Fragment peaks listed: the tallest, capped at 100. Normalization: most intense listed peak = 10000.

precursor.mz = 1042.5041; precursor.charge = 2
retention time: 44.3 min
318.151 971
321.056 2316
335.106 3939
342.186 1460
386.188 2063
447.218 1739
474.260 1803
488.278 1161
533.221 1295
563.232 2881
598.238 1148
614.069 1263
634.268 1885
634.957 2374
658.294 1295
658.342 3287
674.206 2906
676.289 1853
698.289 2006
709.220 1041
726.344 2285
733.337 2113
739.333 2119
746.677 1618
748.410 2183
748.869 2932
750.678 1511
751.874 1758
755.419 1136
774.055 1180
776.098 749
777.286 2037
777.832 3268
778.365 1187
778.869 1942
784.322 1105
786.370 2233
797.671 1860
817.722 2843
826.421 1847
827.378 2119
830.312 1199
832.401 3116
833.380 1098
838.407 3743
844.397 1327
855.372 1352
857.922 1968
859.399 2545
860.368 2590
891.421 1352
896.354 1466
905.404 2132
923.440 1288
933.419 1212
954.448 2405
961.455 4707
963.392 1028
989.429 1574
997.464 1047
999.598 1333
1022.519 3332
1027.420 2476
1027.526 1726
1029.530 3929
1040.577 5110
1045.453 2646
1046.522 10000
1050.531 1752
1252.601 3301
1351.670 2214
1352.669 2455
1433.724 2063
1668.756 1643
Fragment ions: 1022.519 y9, 1252.601 y11, 1351.670 y12, 563.232 b6, 634.268 b7, 733.337 b8, 832.401 b9, 961.455 b10, 1433.724 y13-NH3, 1352.669 y12 13C
Shortlist:
1) ATSSDTAVVETAQSDDVIFK, strong
Formula: C88H142N22O36 | Precursor error: -1.0 ppm | Backbone bonds with an ion: 6 of 19 | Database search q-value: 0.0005 | Measured neutral mass: 2082.994 Da | Order taken from the database: A1-T6, A12-K20

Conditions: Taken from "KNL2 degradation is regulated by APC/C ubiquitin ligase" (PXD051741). The sample was taken from Arabidopsis thaliana. Sample details: extract: IgG bead affinity purification, in-gel tryptic digest. The sample was digested using trypsin. Spectrometer: maXis.